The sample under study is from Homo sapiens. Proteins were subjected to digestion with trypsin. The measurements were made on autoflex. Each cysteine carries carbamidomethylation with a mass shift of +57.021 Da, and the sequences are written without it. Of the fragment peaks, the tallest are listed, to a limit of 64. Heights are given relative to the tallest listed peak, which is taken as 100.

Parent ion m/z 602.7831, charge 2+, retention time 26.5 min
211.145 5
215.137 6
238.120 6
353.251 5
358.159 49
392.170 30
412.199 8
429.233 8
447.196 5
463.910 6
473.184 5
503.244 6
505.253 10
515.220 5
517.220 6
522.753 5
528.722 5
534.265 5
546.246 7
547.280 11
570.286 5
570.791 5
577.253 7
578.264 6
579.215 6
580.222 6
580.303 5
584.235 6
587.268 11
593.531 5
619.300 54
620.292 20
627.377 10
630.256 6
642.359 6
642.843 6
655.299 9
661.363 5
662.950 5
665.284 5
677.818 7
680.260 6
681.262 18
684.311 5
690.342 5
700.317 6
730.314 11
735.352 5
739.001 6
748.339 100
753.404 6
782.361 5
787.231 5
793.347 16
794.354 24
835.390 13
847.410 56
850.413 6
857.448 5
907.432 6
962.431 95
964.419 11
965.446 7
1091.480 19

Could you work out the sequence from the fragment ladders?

The precursor's neutral mass is 1203.552 Da, given m/z 602.7831 and charge 2+.

The y ions, taken from the C-terminus, build up from water plus a proton (19.018):
y? 392.170: +373.152 = a gap (residues unknown)
y? 505.253: +113.083 = L/I
y? 619.300: +114.047 = N
y? 748.339: +129.039 = E
y? 847.410: +99.071 = V
y? 962.431: +115.021 = D
y? 1091.480: +129.049 = E
Step from the final y ion to the whole peptide (MH+): 113.08 = L/I

Beginning at a proton (1.007), read the b ions from the N-terminus:
b? 358.159: +357.152 = a gap (residues unknown)
b? 700.317: +342.158 = a gap (residues unknown)

These singly charged ions give only part of the sequence: LEDVENL[373.152]. Mass does not tell L from I, so L stands for either.

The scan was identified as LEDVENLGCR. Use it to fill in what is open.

373.152 = GC(cam)R (calculated 373.153)
Its calculated mass is 1203.555 Da, and the precursor gives 1203.552.

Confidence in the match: 99%
Peak assignments:
215.137,a2
358.159,b3
392.170,y3
473.184,int. EDVE
505.253,y4
546.246,y9²⁺
619.300,y5
700.317,b6
748.339,y6
847.410,y7
962.431,y8
1091.480,y9